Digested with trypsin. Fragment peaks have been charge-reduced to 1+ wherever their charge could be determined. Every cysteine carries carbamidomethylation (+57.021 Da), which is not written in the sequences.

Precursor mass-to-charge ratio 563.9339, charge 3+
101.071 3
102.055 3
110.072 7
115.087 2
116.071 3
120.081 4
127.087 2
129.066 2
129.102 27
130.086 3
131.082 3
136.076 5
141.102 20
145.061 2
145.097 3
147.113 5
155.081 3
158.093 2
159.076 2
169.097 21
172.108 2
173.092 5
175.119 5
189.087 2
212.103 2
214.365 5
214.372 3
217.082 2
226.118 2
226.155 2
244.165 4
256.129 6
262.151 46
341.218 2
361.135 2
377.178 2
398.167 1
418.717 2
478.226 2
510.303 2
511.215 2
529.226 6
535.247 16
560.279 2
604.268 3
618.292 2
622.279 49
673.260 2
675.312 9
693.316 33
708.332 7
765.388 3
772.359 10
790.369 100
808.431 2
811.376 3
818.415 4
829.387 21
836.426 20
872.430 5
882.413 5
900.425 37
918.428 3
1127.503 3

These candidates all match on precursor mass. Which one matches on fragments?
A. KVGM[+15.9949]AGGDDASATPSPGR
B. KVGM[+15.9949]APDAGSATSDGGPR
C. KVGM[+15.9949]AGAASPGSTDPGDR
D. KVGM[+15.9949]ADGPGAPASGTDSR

(D)
Compare the matched b and y ions: 2 for A, 1 for B, 2 for C and 14 for D.

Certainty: firm, 99%
Marked peaks: GA-CO internal 101.071, GP-CO internal 127.087, GA internal 129.066, AS-CO internal 131.082, AP-CO internal 141.102, SG internal 145.061, GP internal 155.081, y1-NH3+ 158.093, AS internal 159.076, AP internal 169.097, y1+ 175.119, TD-CO internal 189.087, GPG internal 212.103, TD internal 217.082, PGA internal 226.118, PAS internal 256.129, y2+ 262.151, SGTD internal 361.135, y3+ 377.178, y4+ 478.226, PASGTD internal 529.226, y5+ 535.247, y6-H2O+ 604.268, b6+ 618.292, y6+ 622.279, b7+ 675.312, y7+ 693.316, b9-CH4SO+ 765.388, b8+ 772.359, y8+ 790.369, b9-H2O+ 811.376, b9+ 829.387, b10-CH4SO+ 836.426, a10+ 872.430, b10-H2O+ 882.413, b10+ 900.425, y10+ 918.428